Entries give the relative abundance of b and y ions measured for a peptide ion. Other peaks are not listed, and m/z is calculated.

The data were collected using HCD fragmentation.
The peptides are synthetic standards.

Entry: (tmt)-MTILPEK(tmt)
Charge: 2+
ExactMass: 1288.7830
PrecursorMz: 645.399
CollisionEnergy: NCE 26
peakList:
  - [358.231, 10, "y4^2+"]
  - [361.211, 640, "b1"]
  - [376.276, 440, "y1"]
  - [462.258, 280, "b2"]
  - [505.318, 40, "y2"]
  - [575.342, 520, "b3"]
  - [602.371, 1000, "y3"]
  - [688.427, 540, "b4"]
  - [715.455, 230, "y4"]
  - [828.539, 70, "y5"]
  - [914.522, 70, "b6"]
  - [929.587, 150, "y6"]

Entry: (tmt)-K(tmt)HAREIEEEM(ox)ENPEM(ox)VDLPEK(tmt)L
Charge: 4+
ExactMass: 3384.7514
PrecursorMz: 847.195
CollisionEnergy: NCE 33
peakList:
  - [358.231, 200, "y4^2+"]
  - [414.773, 20, "y5^2+"]
  - [489.360, 150, "y2"]
  - [527.631, 10, "b9^3+"]
  - [540.838, 20, "b5^2+"]
  - [576.643, 20, "b10^3+"]
  - [587.428, 20, "b1"]
  - [597.380, 10, "b6^2+"]
  - [618.402, 100, "y3"]
  - [619.657, 30, "b11^3+"]
  - [657.672, 220, "b12^3+"]
  - [661.901, 40, "b7^2+"]
  - [690.023, 40, "b13^3+"]
  - [708.386, 50, "y10^2+"]
  - [715.455, 1000, "y4"]
  - [726.422, 40, "b8^2+"]
  - [733.037, 120, "b14^3+"]
  - [782.049, 70, "b15^3+"]
  - [790.943, 110, "b9^2+"]
  - [828.539, 170, "y5"]
  - [853.414, 160, "b17^3+"]
  - [864.461, 70, "b10^2+"]
  - [928.982, 110, "b11^2+"]
  - [943.566, 210, "y6"]
  - [986.004, 520, "b12^2+"]
  - [1042.635, 70, "y7"]
  - [1085.560, 20, "b21^3+"]
  - [1099.052, 60, "b14^2+"]
  - [1153.553, 30, "y17^2+"]
  - [1172.569, 20, "b15^2+"]
  - [1189.670, 30, "y8"]
  - [1279.617, 20, "b17^2+"]

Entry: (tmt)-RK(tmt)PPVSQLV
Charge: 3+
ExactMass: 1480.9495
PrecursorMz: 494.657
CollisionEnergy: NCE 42
peakList:
  - [118.086, 350, "y1"]
  - [193.639, 30, "b1^2+"]
  - [231.170, 310, "y2"]
  - [359.229, 30, "y3"]
  - [372.268, 240, "b2^2+"]
  - [386.271, 240, "b1"]
  - [420.795, 80, "b3^2+"]
  - [469.321, 170, "b4^2+"]
  - [518.855, 410, "b5^2+"]
  - [562.371, 1000, "b6^2+"]
  - [626.401, 800, "b7^2+"]
  - [739.435, 40, "y7"]
  - [743.529, 30, "b2"]
  - [1096.693, 30, "y8"]
  - [1123.735, 40, "b6"]

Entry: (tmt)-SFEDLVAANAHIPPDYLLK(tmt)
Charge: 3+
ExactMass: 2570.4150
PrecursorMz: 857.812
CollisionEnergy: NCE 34
peakList:
  - [376.276, 140, "y1"]
  - [489.297, 40, "y6^2+"]
  - [489.360, 100, "y2"]
  - [537.823, 710, "y7^2+"]
  - [593.313, 20, "b3"]
  - [602.444, 60, "y3"]
  - [692.857, 620, "b11^2+"]
  - [708.340, 100, "b4"]
  - [749.399, 220, "b12^2+"]
  - [765.507, 130, "y4"]
  - [797.925, 10, "b13^2+"]
  - [821.424, 120, "b5"]
  - [880.534, 70, "y5"]
  - [920.493, 170, "b6"]
  - [977.587, 130, "y6"]
  - [991.530, 100, "b7"]
  - [1062.567, 90, "b8"]
  - [1074.640, 1000, "y7"]
  - [1176.610, 110, "b9"]
  - [1187.724, 60, "y8"]
  - [1247.647, 360, "b10"]
  - [1324.783, 10, "y9"]
  - [1384.706, 70, "b11"]
  - [1497.790, 30, "b12"]

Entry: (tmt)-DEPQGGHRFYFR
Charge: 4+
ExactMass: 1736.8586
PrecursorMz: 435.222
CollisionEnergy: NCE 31
peakList:
  - [175.119, 100, "y1"]
  - [309.165, 20, "y6^3+"]
  - [322.187, 20, "y2"]
  - [328.172, 20, "y7^3+"]
  - [345.197, 320, "b1"]
  - [347.179, 30, "y8^3+"]
  - [394.714, 20, "y5^2+"]
  - [422.216, 80, "y10^3+"]
  - [463.243, 50, "y6^2+"]
  - [474.240, 800, "b2"]
  - [485.251, 30, "y3"]
  - [491.754, 100, "y7^2+"]
  - [520.265, 1000, "y8^2+"]
  - [571.292, 80, "b3"]
  - [584.294, 240, "y9^2+"]
  - [632.319, 70, "y4"]
  - [632.820, 30, "y10^2+"]

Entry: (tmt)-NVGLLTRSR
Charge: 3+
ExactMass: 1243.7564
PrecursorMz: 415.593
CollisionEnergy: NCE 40
peakList:
  - [175.119, 800, "y1"]
  - [209.630, 20, "y3^2+"]
  - [260.154, 40, "y4^2+"]
  - [262.151, 150, "y2"]
  - [316.696, 30, "y5^2+"]
  - [344.213, 630, "b1"]
  - [373.238, 20, "y6^2+"]
  - [401.748, 80, "y7^2+"]
  - [418.252, 20, "y3"]
  - [443.282, 270, "b2"]
  - [451.283, 70, "y8^2+"]
  - [500.303, 1000, "b3"]
  - [519.300, 60, "y4"]
  - [613.387, 280, "b4"]
  - [632.384, 60, "y5"]
  - [745.468, 40, "y6"]
  - [802.489, 70, "y7"]

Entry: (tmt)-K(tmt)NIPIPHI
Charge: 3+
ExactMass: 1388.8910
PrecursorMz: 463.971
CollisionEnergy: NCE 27
peakList:
  - [132.102, 10, "y1"]
  - [269.161, 40, "y2"]
  - [351.239, 10, "b2^2+"]
  - [366.214, 130, "y3"]
  - [407.781, 290, "b3^2+"]
  - [456.308, 40, "b4^2+"]
  - [512.850, 1000, "b5^2+"]
  - [561.376, 40, "b6^2+"]
  - [576.350, 10, "y5"]
  - [629.905, 50, "b7^2+"]

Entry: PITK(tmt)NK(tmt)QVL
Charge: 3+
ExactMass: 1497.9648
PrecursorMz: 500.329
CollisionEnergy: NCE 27
peakList:
  - [132.102, 140, "y1"]
  - [211.144, 230, "b2"]
  - [335.228, 380, "b4^2+"]
  - [392.250, 90, "b5^2+"]
  - [570.879, 310, "b6^2+"]
  - [594.397, 170, "y6^2+"]
  - [634.908, 90, "b7^2+"]
  - [644.921, 1000, "y7^2+"]
  - [669.450, 170, "b4"]
  - [701.463, 110, "y8^2+"]
  - [716.487, 110, "y4"]
  - [830.530, 110, "y5"]

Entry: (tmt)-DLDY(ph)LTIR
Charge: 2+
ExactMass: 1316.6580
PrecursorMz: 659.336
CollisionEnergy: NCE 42
peakList:
  - [175.119, 1000, "y1"]
  - [288.203, 230, "y2"]
  - [345.197, 520, "b1"]
  - [389.251, 110, "y3"]
  - [458.281, 130, "b2"]
  - [502.335, 60, "y4"]
  - [573.308, 880, "b3"]
  - [745.364, 220, "y5"]
  - [816.338, 410, "b4"]
  - [860.391, 40, "y6"]
  - [929.422, 140, "b5"]
  - [973.475, 160, "y7"]
  - [1030.470, 30, "b6"]
  - [1143.554, 60, "b7"]

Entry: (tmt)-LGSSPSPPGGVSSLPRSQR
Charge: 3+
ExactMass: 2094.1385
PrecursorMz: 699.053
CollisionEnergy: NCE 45
peakList:
  - [175.119, 410, "y1"]
  - [303.178, 40, "y2"]
  - [322.185, 50, "y5^2+"]
  - [343.254, 290, "b1"]
  - [378.727, 20, "y6^2+"]
  - [390.210, 120, "y3"]
  - [400.276, 230, "b2"]
  - [422.243, 20, "y7^2+"]
  - [465.759, 20, "y8^2+"]
  - [487.308, 380, "b3"]
  - [515.294, 10, "y9^2+"]
  - [543.804, 10, "y10^2+"]
  - [572.315, 30, "y11^2+"]
  - [574.340, 1000, "b4"]
  - [620.841, 230, "y12^2+"]
  - [643.363, 80, "y5"]
  - [669.368, 260, "y13^2+"]
  - [671.393, 40, "b5"]
  - [712.884, 20, "y14^2+"]
  - [756.448, 40, "y6"]
  - [758.425, 550, "b6"]
  - [761.410, 50, "y15^2+"]
  - [843.480, 30, "y7"]
  - [853.475, 20, "b16^2+"]
  - [876.953, 30, "y18^2+"]
  - [930.512, 60, "y8"]
  - [961.021, 10, "b18^2+"]
  - [1009.552, 10, "b9"]
  - [1066.573, 100, "b10"]
  - [1086.601, 30, "y10"]
  - [1143.623, 50, "y11"]
  - [1165.641, 20, "b11"]
  - [1240.676, 110, "y12"]
  - [1337.728, 30, "y13"]
  - [1424.760, 10, "y14"]

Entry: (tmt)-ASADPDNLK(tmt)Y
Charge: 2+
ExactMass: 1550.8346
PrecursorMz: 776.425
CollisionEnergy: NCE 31
peakList:
  - [301.207, 110, "b1"]
  - [388.239, 70, "b2"]
  - [459.276, 70, "b3"]
  - [539.339, 110, "y2"]
  - [574.303, 1000, "b4"]
  - [652.423, 40, "y3"]
  - [685.888, 250, "b9^2+"]
  - [766.466, 200, "y4"]
  - [786.383, 150, "b6"]
  - [881.493, 10, "y5"]
  - [900.426, 40, "b7"]
  - [978.546, 520, "y6"]
  - [1013.510, 30, "b8"]
  - [1093.573, 30, "y7"]
  - [1164.610, 20, "y8"]
  - [1251.642, 50, "y9"]

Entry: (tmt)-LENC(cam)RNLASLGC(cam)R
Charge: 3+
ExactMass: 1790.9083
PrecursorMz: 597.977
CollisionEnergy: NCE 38
peakList:
  - [175.119, 583, "y1"]
  - [343.254, 333, "b1"]
  - [392.171, 250, "y3"]
  - [451.739, 333, "b5^2+"]
  - [472.297, 333, "b2"]
  - [505.255, 167, "y4"]
  - [508.761, 167, "b6^2+"]
  - [565.303, 167, "b7^2+"]
  - [586.340, 333, "b3"]
  - [592.287, 1000, "y5"]
  - [600.821, 250, "b8^2+"]
  - [644.337, 667, "b9^2+"]
  - [660.817, 250, "y11^2+"]
  - [663.324, 667, "y6"]
  - [700.880, 250, "b10^2+"]
  - [725.338, 167, "y12^2+"]
  - [729.390, 417, "b11^2+"]
  - [746.370, 167, "b4"]
  - [776.408, 250, "y7"]
  - [809.406, 250, "b12^2+"]
  - [890.451, 333, "y8"]

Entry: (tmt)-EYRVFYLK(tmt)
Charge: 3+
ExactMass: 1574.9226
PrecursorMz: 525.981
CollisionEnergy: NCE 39
peakList:
  - [245.184, 20, "y2^2+"]
  - [339.692, 590, "b3^2+"]
  - [359.213, 470, "b1"]
  - [376.276, 990, "y1"]
  - [389.226, 60, "b4^2+"]
  - [462.761, 130, "b5^2+"]
  - [489.360, 1000, "y2"]
  - [522.276, 190, "b2"]
  - [527.834, 30, "y6^2+"]
  - [544.292, 160, "b6^2+"]
  - [600.834, 130, "b7^2+"]
  - [609.366, 720, "y7^2+"]
  - [652.423, 560, "y3"]
  - [678.377, 20, "b3"]
  - [799.492, 270, "y4"]
  - [898.560, 120, "y5"]
  - [924.514, 20, "b5"]
  - [1087.577, 30, "b6"]
  - [1200.661, 30, "b7"]